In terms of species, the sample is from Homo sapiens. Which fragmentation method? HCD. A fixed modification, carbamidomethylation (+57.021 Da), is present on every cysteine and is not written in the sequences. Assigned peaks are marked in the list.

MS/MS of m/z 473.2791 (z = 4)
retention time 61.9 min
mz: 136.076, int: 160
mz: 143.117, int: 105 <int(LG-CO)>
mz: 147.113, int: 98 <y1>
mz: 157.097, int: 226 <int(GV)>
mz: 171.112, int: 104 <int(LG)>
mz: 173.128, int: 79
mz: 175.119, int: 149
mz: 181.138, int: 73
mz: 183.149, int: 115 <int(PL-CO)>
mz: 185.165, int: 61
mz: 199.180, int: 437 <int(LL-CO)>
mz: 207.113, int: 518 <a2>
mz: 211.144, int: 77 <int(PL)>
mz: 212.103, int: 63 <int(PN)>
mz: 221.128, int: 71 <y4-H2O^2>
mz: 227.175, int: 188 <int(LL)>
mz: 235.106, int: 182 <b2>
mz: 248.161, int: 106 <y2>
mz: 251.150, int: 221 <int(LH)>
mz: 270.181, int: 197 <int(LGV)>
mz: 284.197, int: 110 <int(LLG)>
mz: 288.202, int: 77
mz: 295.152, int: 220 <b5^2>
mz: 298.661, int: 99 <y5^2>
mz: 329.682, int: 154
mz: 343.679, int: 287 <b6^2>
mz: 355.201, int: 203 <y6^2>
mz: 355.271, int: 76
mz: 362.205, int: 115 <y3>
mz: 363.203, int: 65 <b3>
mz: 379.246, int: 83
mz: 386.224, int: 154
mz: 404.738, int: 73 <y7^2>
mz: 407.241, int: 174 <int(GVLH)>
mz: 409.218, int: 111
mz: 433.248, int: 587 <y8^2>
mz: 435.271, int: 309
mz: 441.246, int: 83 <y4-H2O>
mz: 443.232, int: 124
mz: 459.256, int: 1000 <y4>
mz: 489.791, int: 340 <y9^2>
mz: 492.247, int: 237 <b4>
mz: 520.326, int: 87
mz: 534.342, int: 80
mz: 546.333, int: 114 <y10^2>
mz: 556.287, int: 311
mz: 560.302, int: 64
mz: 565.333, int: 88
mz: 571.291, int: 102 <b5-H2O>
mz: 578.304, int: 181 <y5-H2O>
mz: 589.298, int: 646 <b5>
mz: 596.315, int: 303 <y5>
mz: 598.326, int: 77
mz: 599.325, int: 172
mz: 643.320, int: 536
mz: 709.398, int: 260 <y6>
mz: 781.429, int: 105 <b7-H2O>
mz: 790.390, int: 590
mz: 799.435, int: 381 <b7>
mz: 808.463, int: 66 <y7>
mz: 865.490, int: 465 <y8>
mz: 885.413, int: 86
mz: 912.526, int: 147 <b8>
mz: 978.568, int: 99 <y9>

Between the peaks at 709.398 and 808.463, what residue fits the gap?
The two peaks differ by 99.065; this matches valine (V), residue mass 99.068.

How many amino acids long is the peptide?
Peptide length = 17 residues.

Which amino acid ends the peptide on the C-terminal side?
K (lysine).

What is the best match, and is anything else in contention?
  SFKEPPLLLGVLHPNTK, 0.99

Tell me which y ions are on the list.
y1, y2, y3, y4, y5, y6, y7, y8, y9 and y10.

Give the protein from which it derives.
Adipocyte plasma membrane-associated protein (APMAP, Q9HDC9), residues 71 to 87.

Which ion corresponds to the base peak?
The identity of the m/z 459.256 peak is y4: the last 4 residues (PNTK), charge 1+.